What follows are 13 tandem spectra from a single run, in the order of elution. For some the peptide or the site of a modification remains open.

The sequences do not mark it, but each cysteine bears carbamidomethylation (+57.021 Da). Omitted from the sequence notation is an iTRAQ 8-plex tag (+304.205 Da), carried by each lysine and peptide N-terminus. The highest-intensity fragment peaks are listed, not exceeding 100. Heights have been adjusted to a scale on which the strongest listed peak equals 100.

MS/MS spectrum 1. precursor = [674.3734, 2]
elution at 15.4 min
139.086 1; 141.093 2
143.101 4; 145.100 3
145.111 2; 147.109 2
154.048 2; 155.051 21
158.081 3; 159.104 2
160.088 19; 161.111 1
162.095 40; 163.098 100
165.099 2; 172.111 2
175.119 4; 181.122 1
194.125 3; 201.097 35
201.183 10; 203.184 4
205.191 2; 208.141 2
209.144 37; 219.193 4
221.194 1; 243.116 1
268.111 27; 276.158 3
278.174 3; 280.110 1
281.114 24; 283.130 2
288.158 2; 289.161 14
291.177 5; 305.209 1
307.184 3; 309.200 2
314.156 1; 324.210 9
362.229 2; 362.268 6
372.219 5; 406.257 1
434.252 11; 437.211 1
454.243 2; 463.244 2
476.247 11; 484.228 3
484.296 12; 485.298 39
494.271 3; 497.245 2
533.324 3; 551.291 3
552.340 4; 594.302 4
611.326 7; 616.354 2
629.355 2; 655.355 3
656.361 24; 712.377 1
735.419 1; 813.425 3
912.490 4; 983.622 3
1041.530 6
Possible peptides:
1. EVTTPPNQR with an M+2 precursor - medium, 75%
Peak identities:
* 434.25 = b1
* 611.33 = y5
* 175.12 = y1
* 594.30 = y5-17
* 912.49 = y8
* 813.43 = y7
* 533.32 = b2
* 497.25 = y4-17
* 406.26 = a1
* 735.42 = b4
* 712.38 = y6

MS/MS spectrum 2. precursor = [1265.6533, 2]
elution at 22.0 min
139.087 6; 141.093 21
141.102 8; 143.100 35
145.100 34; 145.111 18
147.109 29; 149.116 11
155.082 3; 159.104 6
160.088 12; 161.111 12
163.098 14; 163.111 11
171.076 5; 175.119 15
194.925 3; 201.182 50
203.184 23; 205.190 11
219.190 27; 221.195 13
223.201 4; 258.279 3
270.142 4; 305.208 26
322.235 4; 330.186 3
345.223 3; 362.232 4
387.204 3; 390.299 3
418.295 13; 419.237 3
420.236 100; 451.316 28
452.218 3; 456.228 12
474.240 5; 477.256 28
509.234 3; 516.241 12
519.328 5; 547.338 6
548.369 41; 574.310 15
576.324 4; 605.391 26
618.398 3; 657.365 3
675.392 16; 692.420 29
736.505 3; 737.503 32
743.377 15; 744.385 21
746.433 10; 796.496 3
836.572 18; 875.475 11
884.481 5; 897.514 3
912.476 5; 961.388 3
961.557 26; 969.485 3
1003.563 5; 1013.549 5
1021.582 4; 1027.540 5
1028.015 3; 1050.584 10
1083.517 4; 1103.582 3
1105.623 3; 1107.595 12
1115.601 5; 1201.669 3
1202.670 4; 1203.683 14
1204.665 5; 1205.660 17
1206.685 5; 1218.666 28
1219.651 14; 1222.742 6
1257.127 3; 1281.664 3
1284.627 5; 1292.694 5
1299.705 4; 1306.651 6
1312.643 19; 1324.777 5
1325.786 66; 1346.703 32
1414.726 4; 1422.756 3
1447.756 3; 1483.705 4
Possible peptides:
1. DGPP(+15.99)GPAGNTGAP(+15.99)GSP(+15.99)GVSGPK - medium, 75%
Peak identities:
* 420.24 = b1
* 548.37 = y2
* 1346.70 = y12
* 692.42 = y4
* 1218.67 = y10
* 451.32 = y1
* 477.26 = b2
* 961.56 = y7
* 305.21 = whole tag
* 605.39 = y3
* 744.39 = b5
* 1312.64 = b12
* 675.39 = y4-17
* 574.31 = b3
* 912.48 = b7
* 1027.54 = y20(2+)
* 1083.52 = b9
* 270.14 = internal-P(+15.99)GV
* 1105.62 = y9
* 1447.76 = y13
* 1257.13 = p-17(2+)
* 969.49 = b8

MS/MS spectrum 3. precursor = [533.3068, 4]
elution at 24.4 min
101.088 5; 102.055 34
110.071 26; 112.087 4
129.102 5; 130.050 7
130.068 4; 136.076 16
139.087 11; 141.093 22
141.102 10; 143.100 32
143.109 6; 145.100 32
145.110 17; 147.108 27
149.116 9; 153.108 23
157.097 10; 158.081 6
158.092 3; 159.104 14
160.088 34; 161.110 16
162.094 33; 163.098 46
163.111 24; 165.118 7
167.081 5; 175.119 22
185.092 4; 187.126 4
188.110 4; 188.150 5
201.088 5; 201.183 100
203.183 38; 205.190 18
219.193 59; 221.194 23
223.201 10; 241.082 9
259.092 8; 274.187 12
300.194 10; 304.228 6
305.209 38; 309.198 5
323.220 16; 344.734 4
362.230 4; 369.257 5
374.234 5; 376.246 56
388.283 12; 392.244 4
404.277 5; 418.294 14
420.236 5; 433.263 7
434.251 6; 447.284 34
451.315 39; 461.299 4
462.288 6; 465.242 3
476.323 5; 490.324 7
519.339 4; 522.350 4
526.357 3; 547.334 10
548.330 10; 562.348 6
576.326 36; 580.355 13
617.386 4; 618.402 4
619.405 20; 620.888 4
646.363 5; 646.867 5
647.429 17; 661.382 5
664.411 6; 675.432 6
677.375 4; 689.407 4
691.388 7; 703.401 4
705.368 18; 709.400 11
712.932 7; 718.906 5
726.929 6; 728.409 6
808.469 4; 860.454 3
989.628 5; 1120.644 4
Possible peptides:
1. AAEEPSKVEEK with an M+1 precursor - high, 99%
Calculated monoisotopic mass: 2128.2144 Da | Share of listed intensity explained: 24% | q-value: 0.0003 | Order not shown by the fragments: none
Peak identities:
* 376.25 = b1
* 451.32 = y1
* 305.21 = whole tag
* 576.33 = b3
* 447.28 = b2
* 102.06 = E immonium
* 705.37 = b4
* 580.36 = y2
* 709.40 = y3
* 548.33 = a3
* 712.93 = y7(2+)
* 691.39 = y3-18
* 664.41 = y6(2+)
* 562.35 = y2-18
* 661.38 = b7(2+)
* 677.38 = a4
* 808.47 = y4
* 620.89 = y5(2+)

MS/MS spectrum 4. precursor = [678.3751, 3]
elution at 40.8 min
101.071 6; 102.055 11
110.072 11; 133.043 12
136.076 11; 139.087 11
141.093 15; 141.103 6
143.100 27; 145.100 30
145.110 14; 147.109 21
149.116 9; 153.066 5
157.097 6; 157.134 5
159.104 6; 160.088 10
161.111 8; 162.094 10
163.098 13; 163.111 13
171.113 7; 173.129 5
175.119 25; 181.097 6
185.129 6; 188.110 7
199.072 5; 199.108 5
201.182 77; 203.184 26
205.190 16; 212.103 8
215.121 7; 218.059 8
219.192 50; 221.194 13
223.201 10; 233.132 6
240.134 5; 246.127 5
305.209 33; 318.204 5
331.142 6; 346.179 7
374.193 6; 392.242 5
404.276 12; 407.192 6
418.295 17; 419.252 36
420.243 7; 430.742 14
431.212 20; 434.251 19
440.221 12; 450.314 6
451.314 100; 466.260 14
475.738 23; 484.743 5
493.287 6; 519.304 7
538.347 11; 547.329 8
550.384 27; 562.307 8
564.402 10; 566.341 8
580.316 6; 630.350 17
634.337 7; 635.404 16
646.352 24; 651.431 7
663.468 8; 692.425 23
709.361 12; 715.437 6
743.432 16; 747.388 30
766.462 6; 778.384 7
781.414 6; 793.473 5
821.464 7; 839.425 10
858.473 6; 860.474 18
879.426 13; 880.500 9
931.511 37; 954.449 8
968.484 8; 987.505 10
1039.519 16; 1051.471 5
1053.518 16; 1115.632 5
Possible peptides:
1. STSESTAALGCLVK with an M+1 precursor - high, 99%
Calculated monoisotopic mass: 2031.1132 Da | Share of listed intensity explained: 21% | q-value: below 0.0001 | Order not shown by the fragments: S5-A7, G10-C11
Peak identities:
* 451.31 = y1
* 305.21 = whole tag
* 550.38 = y2
* 1039.52 = b8
* 879.43 = b6-18
* 133.04 = C(cam) immonium
* 709.36 = b4
* 102.06 = E immonium
* 880.50 = y5
* 968.48 = b7
* 663.47 = y3
* 562.31 = b3-18
* 778.38 = b5-18
* 493.29 = b2
* 580.32 = b3
* 392.24 = b1

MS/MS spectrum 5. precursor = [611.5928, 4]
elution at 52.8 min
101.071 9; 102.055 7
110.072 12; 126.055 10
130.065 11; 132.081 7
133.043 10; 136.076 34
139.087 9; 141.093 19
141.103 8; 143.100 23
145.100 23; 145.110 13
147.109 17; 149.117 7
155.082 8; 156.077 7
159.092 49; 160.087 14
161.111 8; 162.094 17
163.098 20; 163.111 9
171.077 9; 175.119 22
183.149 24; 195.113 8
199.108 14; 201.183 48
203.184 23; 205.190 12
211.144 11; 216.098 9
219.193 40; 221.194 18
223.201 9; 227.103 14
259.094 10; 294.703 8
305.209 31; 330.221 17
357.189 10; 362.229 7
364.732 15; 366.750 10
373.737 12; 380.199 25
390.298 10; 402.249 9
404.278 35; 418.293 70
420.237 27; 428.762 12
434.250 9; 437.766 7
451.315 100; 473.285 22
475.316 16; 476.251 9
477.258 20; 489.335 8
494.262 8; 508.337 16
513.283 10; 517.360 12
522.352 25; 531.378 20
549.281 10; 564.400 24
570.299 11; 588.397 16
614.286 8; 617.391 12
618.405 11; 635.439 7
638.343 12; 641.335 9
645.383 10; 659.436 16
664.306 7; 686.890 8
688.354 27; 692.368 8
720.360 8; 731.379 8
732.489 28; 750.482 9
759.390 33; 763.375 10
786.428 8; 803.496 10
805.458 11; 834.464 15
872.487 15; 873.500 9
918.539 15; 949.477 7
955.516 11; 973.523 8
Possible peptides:
1. DGPNALTPPPTTPEWIK with an M+1 precursor - high, 99%
Calculated monoisotopic mass: 2441.3416 Da | Share of listed intensity explained: 23% | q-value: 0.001 | Order not shown by the fragments: P3-N4, L6-T7, P9-E14
Peak identities:
* 451.32 = y1
* 159.09 = W immonium
* 759.39 = b5
* 305.21 = whole tag
* 420.24 = b1
* 688.35 = b4
* 564.40 = y2
* 477.26 = b2
* 955.52 = b7-18
* 750.48 = y3
* 686.89 = y9(2+)
* 973.52 = b7
* 494.26 = internal-PPPTT
* 102.06 = E immonium

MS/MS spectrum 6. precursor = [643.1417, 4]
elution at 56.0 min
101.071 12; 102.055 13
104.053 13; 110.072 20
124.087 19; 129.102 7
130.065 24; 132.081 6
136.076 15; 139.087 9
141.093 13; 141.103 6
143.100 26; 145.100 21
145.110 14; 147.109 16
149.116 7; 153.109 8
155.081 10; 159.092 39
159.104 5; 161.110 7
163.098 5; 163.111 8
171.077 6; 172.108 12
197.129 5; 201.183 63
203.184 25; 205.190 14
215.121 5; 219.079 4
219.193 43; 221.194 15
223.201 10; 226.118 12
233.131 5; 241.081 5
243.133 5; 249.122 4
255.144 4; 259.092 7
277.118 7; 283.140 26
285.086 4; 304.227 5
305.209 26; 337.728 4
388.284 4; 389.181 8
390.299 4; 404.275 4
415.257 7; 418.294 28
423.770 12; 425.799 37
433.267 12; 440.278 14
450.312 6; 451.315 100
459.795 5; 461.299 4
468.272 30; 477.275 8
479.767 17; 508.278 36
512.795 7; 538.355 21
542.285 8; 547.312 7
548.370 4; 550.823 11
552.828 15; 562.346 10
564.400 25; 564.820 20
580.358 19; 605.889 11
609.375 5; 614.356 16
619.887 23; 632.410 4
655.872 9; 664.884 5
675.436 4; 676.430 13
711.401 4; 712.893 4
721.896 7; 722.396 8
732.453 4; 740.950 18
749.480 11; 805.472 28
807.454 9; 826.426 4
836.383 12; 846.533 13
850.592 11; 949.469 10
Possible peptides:
1. LKPQYLEELPGQLK with an M+1 precursor - high, 99%
Calculated monoisotopic mass: 2567.5455 Da | Share of listed intensity explained: 34% | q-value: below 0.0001 | Order not shown by the fragments: P3-Q4, G11-Q12
Peak identities:
* 451.32 = y1
* 425.80 = b2(2+)
* 805.47 = b8(2+)
* 418.29 = b1
* 305.21 = whole tag
* 283.14 = internal-PGQ
* 564.40 = y2
* 619.89 = b5(2+)
* 538.36 = b4(2+)
* 740.95 = b7(2+)
* 136.08 = Y immonium
* 102.06 = E immonium
* 846.53 = y5
* 676.43 = b6(2+)
* 423.77 = y5(2+)
* 101.07 = Q immonium
* 850.59 = b2
* 749.48 = y4
* 389.18 = internal-PQY
* 415.26 = y5-17(2+)
* 732.45 = y4-17
* 390.30 = a1
* 675.44 = y3-17

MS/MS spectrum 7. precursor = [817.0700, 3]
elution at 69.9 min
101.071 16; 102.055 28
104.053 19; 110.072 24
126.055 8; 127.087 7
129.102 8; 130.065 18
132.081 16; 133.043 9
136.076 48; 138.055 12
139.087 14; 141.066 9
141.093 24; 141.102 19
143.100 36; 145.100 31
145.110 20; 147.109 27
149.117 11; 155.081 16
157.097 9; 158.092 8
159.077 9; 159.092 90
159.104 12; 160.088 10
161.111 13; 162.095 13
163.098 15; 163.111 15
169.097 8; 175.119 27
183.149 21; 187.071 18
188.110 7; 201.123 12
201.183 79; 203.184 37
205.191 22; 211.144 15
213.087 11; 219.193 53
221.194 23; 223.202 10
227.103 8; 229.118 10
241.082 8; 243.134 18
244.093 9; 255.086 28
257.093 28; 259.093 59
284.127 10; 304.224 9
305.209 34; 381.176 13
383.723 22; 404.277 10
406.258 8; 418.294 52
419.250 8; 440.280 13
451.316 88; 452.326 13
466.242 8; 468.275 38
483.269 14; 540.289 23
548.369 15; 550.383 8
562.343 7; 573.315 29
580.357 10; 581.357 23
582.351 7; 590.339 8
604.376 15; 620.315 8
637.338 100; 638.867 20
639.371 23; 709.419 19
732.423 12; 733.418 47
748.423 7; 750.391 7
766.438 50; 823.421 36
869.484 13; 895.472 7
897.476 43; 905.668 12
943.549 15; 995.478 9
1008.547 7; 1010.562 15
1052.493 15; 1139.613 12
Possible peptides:
1. YLQGMLEAGEGGDWPGPGGPR with an M+1 precursor - high, 99%
Calculated monoisotopic mass: 2447.1846 Da | Share of listed intensity explained: 33% | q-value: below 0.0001 | Order not shown by the fragments: A8-E10, G12-D13, P17-P20
Peak identities:
* 637.34 = y7
* 159.09 = W immonium
* 766.44 = b4
* 136.08 = Y immonium
* 897.48 = b5
* 468.28 = b1
* 823.42 = y8
* 102.06 = E immonium
* 175.12 = y1
* 540.29 = y6
* 581.36 = b2
* 104.05 = M immonium
* 709.42 = b3
* 101.07 = Q immonium
* 1010.56 = b6
* 1052.49 = y11
* 483.27 = y5
* 869.48 = a5
* 440.28 = a1
* 1139.61 = b7
* 995.48 = y10
* 244.09 = internal-GEG
* 620.32 = y7-17
* 158.09 = y1-17
* 466.24 = y5-17
* 748.42 = b4-18

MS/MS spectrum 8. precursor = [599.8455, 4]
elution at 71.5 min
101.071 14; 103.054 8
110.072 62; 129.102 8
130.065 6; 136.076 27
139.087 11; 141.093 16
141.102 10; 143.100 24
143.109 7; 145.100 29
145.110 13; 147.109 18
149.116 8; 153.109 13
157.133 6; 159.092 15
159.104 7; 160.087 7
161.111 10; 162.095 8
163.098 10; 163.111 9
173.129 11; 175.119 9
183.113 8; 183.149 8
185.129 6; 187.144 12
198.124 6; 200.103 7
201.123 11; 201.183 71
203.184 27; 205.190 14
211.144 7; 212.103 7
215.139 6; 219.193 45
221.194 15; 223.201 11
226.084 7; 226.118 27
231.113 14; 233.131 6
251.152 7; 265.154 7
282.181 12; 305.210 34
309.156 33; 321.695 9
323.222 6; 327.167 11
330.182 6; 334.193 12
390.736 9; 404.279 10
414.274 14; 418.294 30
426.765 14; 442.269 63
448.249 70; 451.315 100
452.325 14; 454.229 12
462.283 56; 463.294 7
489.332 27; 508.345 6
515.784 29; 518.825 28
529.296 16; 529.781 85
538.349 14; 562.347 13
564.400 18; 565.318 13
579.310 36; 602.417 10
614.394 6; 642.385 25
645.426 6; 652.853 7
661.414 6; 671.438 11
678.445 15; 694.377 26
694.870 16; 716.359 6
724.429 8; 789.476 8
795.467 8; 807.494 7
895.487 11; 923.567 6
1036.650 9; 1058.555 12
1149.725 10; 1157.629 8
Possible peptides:
1. HPQLDYVFTLAQNLK with an M+1 precursor - high, 98%
Calculated monoisotopic mass: 2394.3521 Da | Share of listed intensity explained: 39% | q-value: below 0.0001 | Order not shown by the fragments: P2-Q3, T9-Q12
Peak identities:
* 451.32 = y1
* 529.78 = b6(2+)
* 448.25 = b5(2+)
* 442.27 = b1
* 110.07 = H immonium
* 579.31 = b7(2+)
* 305.21 = whole tag
* 136.08 = Y immonium
* 694.38 = b9-18(2+)
* 564.40 = y2
* 694.87 = b9-17(2+)
* 678.45 = y3
* 414.27 = a1
* 101.07 = Q immonium
* 334.19 = b3(2+)
* 454.23 = internal-PQLD
* 1058.56 = b6
* 895.49 = b5
* 390.74 = b4(2+)
* 1157.63 = b7
* 789.48 = y4-17
* 652.85 = b8(2+)
* 716.36 = internal-PQLDYV
* 661.41 = y3-17

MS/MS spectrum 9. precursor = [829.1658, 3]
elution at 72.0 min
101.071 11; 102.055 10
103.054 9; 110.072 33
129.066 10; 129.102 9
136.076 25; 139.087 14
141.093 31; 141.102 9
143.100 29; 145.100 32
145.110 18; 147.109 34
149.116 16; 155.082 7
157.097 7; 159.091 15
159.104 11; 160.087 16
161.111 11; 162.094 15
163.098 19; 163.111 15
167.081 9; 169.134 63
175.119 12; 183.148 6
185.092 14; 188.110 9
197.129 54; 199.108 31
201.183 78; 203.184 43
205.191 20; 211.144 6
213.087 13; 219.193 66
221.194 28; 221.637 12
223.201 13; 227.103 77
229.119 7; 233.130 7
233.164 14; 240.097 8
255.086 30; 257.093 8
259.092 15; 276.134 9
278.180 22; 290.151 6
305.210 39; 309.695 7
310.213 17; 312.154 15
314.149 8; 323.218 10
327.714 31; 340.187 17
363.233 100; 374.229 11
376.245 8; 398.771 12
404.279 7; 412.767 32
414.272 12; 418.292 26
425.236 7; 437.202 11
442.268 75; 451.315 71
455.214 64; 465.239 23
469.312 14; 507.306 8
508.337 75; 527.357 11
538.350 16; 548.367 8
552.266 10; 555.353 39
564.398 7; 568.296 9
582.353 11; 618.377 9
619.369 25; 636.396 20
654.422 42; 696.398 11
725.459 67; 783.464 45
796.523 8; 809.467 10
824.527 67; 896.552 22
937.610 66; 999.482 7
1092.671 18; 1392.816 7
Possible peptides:
1. HIVAVLPEIDPVLFQGK with an M+2 precursor - high, 99%
Calculated monoisotopic mass: 2482.4773 Da | Share of listed intensity explained: 47% | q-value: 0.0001 | Order not shown by the fragments: P7-E8, I9-D10, P11-V12
Peak identities:
* 363.23 = b4(2+)
* 508.34 = y2
* 442.27 = b1
* 451.32 = y1
* 824.53 = b5
* 725.46 = b4
* 937.61 = b6
* 455.21 = internal-PEID
* 783.46 = y4
* 654.42 = b3
* 305.21 = whole tag
* 555.35 = b2
* 110.07 = H immonium
* 412.77 = b5(2+)
* 327.71 = b3(2+)
* 619.37 = y3-17
* 896.55 = y5
* 278.18 = b2(2+)
* 636.40 = y3
* 1092.67 = y7
* 310.21 = internal-VLP
* 340.19 = internal-LPE
* 312.15 = internal-DPV
* 469.31 = b6(2+)
* 414.27 = a1
* 221.64 = b1(2+)
* 101.07 = Q immonium
* 582.35 = b8(2+)
* 527.36 = a2
* 102.06 = E immonium
* 552.27 = internal-PEIDP
* 425.24 = internal-IDPV

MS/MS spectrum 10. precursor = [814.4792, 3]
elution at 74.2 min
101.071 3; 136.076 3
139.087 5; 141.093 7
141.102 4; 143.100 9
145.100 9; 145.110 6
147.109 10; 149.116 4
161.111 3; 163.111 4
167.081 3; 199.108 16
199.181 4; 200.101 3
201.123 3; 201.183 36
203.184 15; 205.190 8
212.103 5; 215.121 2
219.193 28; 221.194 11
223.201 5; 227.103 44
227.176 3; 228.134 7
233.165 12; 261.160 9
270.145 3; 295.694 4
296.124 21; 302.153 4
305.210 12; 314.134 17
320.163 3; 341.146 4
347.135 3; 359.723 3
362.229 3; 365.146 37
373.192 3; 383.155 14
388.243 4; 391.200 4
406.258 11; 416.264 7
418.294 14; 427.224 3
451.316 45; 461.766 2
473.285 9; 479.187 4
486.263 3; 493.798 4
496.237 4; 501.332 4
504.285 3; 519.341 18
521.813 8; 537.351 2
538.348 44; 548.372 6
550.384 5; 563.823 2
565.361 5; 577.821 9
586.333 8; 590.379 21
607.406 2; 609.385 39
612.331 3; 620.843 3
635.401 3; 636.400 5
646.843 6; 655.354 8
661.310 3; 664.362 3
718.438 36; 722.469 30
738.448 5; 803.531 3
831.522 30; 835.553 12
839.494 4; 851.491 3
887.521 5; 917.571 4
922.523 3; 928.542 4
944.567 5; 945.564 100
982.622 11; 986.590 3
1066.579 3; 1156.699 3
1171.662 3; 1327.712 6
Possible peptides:
1. TLAQLNPESSLFIIASK with an M+1 precursor - high, 99%
Calculated monoisotopic mass: 2439.4198 Da | Share of listed intensity explained: 58% | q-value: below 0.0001 | Order not shown by the fragments: P7-E8, S9-L11
Peak identities:
* 945.56 = b6
* 451.32 = y1
* 227.10 = internal-PE
* 538.35 = y2
* 609.39 = y3
* 718.44 = b4
* 722.47 = y4
* 831.52 = b5
* 296.12 = internal-PES-18
* 590.38 = b3
* 519.34 = b2
* 314.13 = internal-PES
* 199.11 = internal-PE-28
* 835.55 = y5
* 233.17 = internal-LF-28
* 305.21 = whole tag
* 982.62 = y6
* 406.26 = b1
* 261.16 = internal-LF
* 228.13 = internal-LN
* 1327.71 = b10-18
* 212.10 = internal-NP
* 341.15 = internal-NPE
* 199.18 = internal-II-28
* 501.33 = b2-18
* 917.57 = a6
* 928.54 = b6-17
* 101.07 = Q immonium
* 200.10 = internal-AQ
* 1171.66 = b8
* 803.53 = a5
* 227.18 = internal-II
* 201.12 = internal-SL

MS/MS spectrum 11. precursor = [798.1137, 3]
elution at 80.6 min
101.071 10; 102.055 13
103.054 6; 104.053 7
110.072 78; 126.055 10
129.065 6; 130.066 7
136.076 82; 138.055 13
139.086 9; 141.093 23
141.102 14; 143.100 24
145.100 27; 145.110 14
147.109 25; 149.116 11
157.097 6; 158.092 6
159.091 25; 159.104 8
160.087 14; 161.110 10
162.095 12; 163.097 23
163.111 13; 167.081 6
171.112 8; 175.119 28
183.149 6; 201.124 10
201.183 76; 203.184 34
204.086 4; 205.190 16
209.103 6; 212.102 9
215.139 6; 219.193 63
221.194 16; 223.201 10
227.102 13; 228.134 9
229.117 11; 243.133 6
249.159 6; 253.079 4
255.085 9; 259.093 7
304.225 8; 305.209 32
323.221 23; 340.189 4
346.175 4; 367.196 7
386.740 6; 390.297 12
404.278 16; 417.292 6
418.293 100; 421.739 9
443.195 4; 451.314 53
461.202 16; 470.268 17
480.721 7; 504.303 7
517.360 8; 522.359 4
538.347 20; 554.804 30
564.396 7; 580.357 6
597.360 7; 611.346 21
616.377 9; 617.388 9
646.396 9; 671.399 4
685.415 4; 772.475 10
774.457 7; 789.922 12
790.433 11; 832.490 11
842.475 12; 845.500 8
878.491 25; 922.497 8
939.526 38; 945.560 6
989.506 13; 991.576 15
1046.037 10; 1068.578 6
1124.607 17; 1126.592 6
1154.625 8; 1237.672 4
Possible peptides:
1. IPFTDIYIGGAPPEILQSR with an M+1 precursor - high, 99%
Calculated monoisotopic mass: 2390.3153 Da | Share of listed intensity explained: 29% | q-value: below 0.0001 | Order not shown by the fragments: P2-D5, G9-A11, P13-E14, I15-S18
Peak identities:
* 418.29 = b1
* 136.08 = Y immonium
* 939.53 = y8
* 175.12 = y1
* 878.49 = b5
* 470.27 = y8(2+)
* 1124.61 = y11
* 461.20 = internal-PFTD
* 991.58 = b6
* 102.06 = E immonium
* 842.48 = y7
* 390.30 = a1
* 101.07 = Q immonium
* 228.13 = internal-IGG
* 616.38 = y5
* 421.74 = y7(2+)
* 1154.63 = b7
* 922.50 = y8-17
* 158.09 = y1-17
* 346.18 = internal-PFT
* 340.19 = internal-PEI
* 1237.67 = y12

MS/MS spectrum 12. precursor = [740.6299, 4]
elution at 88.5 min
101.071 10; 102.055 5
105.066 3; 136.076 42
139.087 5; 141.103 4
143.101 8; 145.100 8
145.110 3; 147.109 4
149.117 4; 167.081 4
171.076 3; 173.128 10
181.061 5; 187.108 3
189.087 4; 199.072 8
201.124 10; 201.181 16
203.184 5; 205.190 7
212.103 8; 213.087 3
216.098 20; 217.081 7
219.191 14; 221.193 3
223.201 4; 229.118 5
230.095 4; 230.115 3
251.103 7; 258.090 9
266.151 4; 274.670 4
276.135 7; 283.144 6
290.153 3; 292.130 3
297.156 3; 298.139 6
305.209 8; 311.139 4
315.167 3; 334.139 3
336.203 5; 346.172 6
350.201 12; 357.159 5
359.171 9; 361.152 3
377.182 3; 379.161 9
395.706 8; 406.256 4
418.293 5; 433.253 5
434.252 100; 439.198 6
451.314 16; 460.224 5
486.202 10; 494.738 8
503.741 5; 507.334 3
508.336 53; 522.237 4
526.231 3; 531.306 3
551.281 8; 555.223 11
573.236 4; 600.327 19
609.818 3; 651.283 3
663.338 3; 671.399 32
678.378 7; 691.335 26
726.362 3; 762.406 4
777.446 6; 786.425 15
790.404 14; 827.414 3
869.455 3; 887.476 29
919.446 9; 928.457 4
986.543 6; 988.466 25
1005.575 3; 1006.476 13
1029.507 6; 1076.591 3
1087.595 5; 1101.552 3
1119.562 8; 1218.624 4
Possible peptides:
1. EPCVESLVSQYFQTVTDYGK with an M+1 precursor - high, 98%
Calculated monoisotopic mass: 2957.4942 Da | Share of listed intensity explained: 69% | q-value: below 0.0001 | Order not shown by the fragments: Q10-Q13
Peak identities:
* 434.25 = b1
* 508.34 = y2
* 136.08 = Y immonium
* 671.40 = y3
* 887.48 = y5
* 691.34 = b3
* 988.47 = b6-18
* 216.10 = internal-SQ
* 451.31 = y1
* 786.43 = y4
* 790.40 = b4
* 1006.48 = b6
* 486.20 = internal-PCVE
* 101.07 = Q immonium
* 201.12 = internal-SL
* 173.13 = internal-SL-28
* 379.16 = internal-SQY
* 919.45 = b5
* 258.09 = internal-PC
* 359.17 = internal-FQT-18
* 305.21 = whole tag
* 212.10 = internal-QT-18
* 1119.56 = b7
* 199.07 = internal-ES-18
* 276.14 = internal-FQ
* 217.08 = internal-ES
* 283.14 = internal-YF-28
* 986.54 = y6
* 439.20 = internal-QYF
* 229.12 = internal-VE
* 1087.60 = y7
* 102.06 = E immonium
* 357.16 = internal-PCV
* 336.20 = y3(2+)
* 311.14 = internal-YF
* 230.10 = internal-PC-28
* 762.41 = a4
* 406.26 = a1
* 1218.62 = b8
* 189.09 = internal-ES-28
* 377.18 = internal-FQT
* 1101.55 = b7-18
* 531.31 = b2
* 297.16 = internal-VSQ-18
* 827.41 = y11(2+)
* 230.12 = internal-QT
* 315.17 = internal-VSQ
* 292.13 = internal-QY
* 663.34 = a3
* 187.11 = internal-VS
* 869.46 = y5-18

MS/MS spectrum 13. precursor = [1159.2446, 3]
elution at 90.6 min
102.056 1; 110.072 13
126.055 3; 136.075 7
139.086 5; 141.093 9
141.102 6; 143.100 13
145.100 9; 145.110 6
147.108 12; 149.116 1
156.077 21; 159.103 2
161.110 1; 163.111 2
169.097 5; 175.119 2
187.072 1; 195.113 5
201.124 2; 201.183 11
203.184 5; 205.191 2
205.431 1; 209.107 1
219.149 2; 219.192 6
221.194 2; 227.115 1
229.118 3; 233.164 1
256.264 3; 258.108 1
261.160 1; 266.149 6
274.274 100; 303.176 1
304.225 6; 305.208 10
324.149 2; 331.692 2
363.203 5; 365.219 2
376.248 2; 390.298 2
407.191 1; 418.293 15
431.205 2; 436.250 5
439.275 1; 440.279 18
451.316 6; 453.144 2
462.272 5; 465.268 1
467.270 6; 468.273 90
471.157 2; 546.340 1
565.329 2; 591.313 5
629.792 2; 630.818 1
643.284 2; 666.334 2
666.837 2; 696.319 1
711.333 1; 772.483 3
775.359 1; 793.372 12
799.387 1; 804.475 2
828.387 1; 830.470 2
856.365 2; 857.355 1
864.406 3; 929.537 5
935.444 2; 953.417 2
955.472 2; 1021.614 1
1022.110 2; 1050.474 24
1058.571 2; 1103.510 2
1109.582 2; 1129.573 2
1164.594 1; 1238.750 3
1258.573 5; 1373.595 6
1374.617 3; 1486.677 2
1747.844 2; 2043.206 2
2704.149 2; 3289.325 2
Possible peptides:
1. YPPPAVESDAADIVFLIDSSEGVRPDGFAH - fairly high, 90%
Calculated monoisotopic mass: 3474.7250 Da | Share of listed intensity explained: 36% | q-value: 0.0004 | Specificity: one end was not made by the enzyme | Order not shown by the fragments: P3-A5, S8-L16, S19-E21, G22-V23, P25-D26, G27-F28
Peak identities:
* 468.27 = b1
* 156.08 = y1
* 440.28 = a1
* 110.07 = H immonium
* 136.08 = Y immonium
* 1373.60 = y13
* 266.15 = internal-PPA
* 1258.57 = y12
* 591.31 = internal-PPPAVE
* 363.20 = internal-PPPA
* 929.54 = b6
* 462.27 = internal-PPPAV
* 955.47 = y9
* 365.22 = internal-PPAV
* 830.47 = b5
* 629.79 = y12(2+)
* 565.33 = b2
* 431.21 = y4
* 1486.68 = y14
* 1058.57 = b7
* 643.28 = y6
* 227.12 = y2
* 258.11 = internal-DAA
* 102.06 = E immonium
* 799.39 = y7

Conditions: The sample under study is from Homo sapiens. The study looks for proteins that differ in uterosacral ligament connective tissue between women with pelvic organ prolapse and control women. Tissue from four prolapse patients and four controls was labelled with iTRAQ, and the labelled samples were pooled and analysed together; candidates were checked by western blot. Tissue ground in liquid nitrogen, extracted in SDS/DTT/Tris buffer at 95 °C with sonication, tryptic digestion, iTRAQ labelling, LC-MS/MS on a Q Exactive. Sample details: material: uterosacral ligament connective tissue. Digestion of the proteins employed trypsin. The instrument used was Q Exactive.